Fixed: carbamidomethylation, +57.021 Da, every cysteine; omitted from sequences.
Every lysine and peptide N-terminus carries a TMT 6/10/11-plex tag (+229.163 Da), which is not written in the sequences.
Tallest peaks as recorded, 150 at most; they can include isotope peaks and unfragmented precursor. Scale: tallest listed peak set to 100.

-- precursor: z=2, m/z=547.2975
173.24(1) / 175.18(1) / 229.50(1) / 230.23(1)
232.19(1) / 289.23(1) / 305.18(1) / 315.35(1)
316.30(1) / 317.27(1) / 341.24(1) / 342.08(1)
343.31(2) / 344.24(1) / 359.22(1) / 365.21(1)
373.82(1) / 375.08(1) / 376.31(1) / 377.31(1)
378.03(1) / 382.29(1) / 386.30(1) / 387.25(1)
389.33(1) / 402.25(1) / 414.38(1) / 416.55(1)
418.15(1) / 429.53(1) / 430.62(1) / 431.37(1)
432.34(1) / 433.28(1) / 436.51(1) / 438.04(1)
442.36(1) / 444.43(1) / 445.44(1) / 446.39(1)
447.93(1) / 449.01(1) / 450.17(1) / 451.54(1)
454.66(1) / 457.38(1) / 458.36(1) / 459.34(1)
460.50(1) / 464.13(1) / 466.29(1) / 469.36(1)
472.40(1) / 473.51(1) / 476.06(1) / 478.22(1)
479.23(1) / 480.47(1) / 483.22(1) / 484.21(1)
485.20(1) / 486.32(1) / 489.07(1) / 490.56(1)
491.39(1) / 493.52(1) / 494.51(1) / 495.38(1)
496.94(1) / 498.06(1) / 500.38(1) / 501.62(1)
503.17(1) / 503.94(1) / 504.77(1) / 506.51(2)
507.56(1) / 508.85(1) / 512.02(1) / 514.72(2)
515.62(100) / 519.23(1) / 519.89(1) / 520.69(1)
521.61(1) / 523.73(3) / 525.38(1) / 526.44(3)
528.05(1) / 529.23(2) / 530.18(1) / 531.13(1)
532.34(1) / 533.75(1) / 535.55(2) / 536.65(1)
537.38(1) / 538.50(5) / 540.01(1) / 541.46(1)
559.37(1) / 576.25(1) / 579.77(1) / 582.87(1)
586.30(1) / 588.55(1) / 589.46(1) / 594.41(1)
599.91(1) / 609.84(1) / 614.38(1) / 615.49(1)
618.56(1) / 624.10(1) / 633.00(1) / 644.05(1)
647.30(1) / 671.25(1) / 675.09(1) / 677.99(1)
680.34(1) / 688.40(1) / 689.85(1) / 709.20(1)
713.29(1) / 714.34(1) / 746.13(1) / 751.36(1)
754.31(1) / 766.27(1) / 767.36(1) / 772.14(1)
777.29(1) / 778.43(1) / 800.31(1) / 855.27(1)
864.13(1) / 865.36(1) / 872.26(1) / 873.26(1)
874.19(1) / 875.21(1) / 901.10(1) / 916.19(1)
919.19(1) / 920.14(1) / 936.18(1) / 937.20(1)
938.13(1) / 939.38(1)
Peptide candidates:
1. SPSLGTM[Oxidation]R (90%)
Modifications: oxidation on M7
Elemental formula: C42[13C]4H81N12[15N]O15S
Calculated mass: 1092.5800 Da
Precursor error: +0.4 ppm
Protein: Fructosamine-3-kinase (FN3K, Q9H479)
Position in protein: 298-305
Species: Homo sapiens
Measured neutral mass: 1092.580 Da
Ions assigned:
mz,ion
538.50,parent-H2O++

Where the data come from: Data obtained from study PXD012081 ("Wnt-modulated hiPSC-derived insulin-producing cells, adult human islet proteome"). The sample was prepared from Homo sapiens. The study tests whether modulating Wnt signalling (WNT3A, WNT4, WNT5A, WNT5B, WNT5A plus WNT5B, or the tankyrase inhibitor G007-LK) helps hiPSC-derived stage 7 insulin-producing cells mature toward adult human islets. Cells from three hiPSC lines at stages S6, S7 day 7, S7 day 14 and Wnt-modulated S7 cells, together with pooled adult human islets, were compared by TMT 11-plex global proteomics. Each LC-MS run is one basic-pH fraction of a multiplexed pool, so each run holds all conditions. Experimental condition: run type: fraction series; material: hiPSC-derived pancreatic endocrine cells and adult pancreatic islets (mixed in TMT pool); extract: basic pH reversed-phase peptide fraction. Proteins were proteolysed with trypsin. Which instrument and fragmentation? Orbitrap Fusion and CID. Fragment masses are of low resolution, good to about 0.5 m/z.